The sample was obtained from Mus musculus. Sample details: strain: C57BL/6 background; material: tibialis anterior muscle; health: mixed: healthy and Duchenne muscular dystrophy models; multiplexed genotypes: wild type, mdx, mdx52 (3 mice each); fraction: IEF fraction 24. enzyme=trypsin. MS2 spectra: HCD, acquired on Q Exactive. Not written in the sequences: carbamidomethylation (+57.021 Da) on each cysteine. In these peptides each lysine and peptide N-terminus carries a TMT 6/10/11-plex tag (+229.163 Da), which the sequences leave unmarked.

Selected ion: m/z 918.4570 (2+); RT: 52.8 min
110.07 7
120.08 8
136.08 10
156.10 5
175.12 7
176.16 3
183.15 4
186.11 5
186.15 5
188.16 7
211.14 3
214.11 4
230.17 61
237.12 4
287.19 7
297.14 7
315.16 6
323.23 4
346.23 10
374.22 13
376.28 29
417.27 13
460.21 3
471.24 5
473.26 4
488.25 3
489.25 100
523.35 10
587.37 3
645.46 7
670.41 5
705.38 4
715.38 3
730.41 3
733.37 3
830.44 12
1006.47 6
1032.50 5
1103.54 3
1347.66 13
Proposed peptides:
1. GSDPFASDCFFK | confident
Chemical formula: C78[13C]8H124N16[15N]2O24S; Calculated mass: 1834.8966 Da; Protein: Epidermal growth factor receptor substrate 15 (Eps15, P42567); Taxon: Mus musculus; Measured neutral mass: 1834.899 Da
Fragment assignments: y1 376.28 | y2 523.35 | y3 670.41 | y4 830.44 | y6 1032.50 | y7 1103.54 | y9 1347.66 | b1 287.19 | b2 374.22 | b3 489.25 | b5 733.37 | b8 1006.47 | b3-H2O 471.24 | a2 346.23 | a5 705.38 | imm(F) 120.08 | intact tag 230.17